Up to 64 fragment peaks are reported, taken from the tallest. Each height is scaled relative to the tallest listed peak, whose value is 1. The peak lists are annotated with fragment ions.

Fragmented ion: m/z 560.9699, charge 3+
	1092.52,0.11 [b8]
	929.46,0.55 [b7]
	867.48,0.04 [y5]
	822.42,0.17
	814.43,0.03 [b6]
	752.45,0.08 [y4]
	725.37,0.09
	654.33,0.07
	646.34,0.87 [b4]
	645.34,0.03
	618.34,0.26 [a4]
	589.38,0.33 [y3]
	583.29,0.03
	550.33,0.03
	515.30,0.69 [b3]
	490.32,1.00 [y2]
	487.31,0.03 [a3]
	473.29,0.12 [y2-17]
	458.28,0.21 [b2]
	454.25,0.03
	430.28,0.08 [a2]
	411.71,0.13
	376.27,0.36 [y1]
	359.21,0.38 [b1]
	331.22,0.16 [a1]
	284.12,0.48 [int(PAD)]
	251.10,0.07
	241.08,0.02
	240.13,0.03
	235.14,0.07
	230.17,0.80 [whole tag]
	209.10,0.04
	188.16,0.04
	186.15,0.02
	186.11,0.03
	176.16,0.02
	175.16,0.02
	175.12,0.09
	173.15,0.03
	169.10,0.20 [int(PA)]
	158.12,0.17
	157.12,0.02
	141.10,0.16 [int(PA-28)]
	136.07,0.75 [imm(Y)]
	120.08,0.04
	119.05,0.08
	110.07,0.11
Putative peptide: (tmt)-EVGMPADYVNK(tmt) [99%]
Mods: a TMT 6/10/11-plex tag on the N-terminus and a TMT 6/10/11-plex tag on K11
Molecular formula: C69[13C]8H123N15[15N]2O22S
Precursor error: -4.7 ppm
Bonds covered: 9 of 10
Observed mass: 1679.888 Da
Order taken from the database: P5-A6

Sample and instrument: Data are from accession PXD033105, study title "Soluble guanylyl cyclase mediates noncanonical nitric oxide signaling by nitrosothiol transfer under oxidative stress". Organisms in this study: Mus musculus and Rattus norvegicus. Digestion of the proteins employed trypsin. Note that the instrument was Q Exactive HF.